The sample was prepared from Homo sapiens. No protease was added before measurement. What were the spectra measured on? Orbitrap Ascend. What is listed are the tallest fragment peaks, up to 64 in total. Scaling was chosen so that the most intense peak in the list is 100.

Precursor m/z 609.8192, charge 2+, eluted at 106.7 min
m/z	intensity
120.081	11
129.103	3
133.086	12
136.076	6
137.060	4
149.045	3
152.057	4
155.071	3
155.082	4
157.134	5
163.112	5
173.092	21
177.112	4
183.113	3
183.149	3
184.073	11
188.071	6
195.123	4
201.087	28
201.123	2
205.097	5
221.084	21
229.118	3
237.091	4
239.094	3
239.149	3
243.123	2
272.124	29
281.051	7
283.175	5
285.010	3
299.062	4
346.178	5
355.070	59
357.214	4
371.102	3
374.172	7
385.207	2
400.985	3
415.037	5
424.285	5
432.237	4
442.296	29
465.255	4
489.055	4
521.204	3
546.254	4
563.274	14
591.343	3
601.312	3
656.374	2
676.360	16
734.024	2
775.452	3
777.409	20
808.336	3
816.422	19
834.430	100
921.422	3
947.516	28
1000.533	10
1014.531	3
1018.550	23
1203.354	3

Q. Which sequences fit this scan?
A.
  AEALGTLMRAW, probability 0.99

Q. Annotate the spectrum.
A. 173.092 [a2], 201.087 [b2], 205.097 [y1], 272.124 [b3], 346.178 [internal TLM], 357.214 [a4], 385.207 [b4], 432.237 [y3], 465.255 [y8-H2O(2+)], 546.254 [y4-NH3], 563.274 [y4], 601.312 [prec-NH3(2+)], 676.360 [y5], 777.409 [y6], 816.422 [y7-H2O], 834.430 [y7], 947.516 [y8], 1000.533 [y9-H2O], 1018.550 [y9]

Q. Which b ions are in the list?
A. b2, b3 and b4.

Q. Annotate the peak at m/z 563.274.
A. Peak m/z 563.274 -> y4: the last 4 residues (MRAW), charge 1+.

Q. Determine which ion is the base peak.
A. The signal at m/z 834.430 is annotated y7: the last 7 residues (GTLMRAW), charge 1+.

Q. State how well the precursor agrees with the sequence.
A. Calculated m/z: 609.8186; error: +1.0 ppm.